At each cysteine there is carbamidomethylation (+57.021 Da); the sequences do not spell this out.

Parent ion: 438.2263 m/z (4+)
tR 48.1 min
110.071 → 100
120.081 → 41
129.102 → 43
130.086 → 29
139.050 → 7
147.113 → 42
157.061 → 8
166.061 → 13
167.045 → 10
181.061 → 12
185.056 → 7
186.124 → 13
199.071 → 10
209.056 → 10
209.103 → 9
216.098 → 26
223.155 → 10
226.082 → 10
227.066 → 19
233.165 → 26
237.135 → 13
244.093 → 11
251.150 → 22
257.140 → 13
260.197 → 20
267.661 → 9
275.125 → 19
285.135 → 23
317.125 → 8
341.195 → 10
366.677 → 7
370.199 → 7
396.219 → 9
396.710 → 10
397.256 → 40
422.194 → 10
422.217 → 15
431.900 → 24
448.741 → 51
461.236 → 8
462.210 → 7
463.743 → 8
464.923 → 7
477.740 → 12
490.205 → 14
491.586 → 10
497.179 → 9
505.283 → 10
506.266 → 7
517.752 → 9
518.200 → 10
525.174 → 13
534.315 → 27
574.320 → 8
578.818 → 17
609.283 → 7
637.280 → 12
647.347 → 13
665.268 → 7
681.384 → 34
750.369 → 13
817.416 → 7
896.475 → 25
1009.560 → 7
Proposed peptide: NENVHFISQFHHLK
Confidence in the match: firm
Also possible: none
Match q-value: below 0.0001; Precursor neutral mass: 1748.876 Da
Fragment assignments: H immonium at 110.071, F immonium at 120.081, y1-H2O at 129.102, y1-NH3 at 130.086, y1 at 147.113, a2 at 216.098, internal HL-CO at 223.155, b2-H2O at 226.082, b2-NH3 at 227.066, internal VH at 237.135, b2 at 244.093, internal HL at 251.150, internal HF-CO at 257.140, y2 at 260.197, y4^2+ at 267.661, internal HH at 275.125, internal HF at 285.135, y5^2+ at 341.195, y6-NH3^2+ at 396.710, y3 at 397.256, internal FHH at 422.194, y10^3+ at 431.900, y7^2+ at 448.741, y11^3+ at 464.923, y8^2+ at 505.283, y4 at 534.315, y9^2+ at 578.818, y10^2+ at 647.347, y5 at 681.384, y7 at 896.475, y8 at 1009.560

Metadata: The study's record names Sulfurospirillum multivorans and Sulfurospirillum cavolei NBRC 109482. Recorded for this sample: material: cells; extract: crude extract, short SDS gel cleanup. Digestion was done with trypsin. Instrument = Orbitrap Fusion; fragmentation = HCD.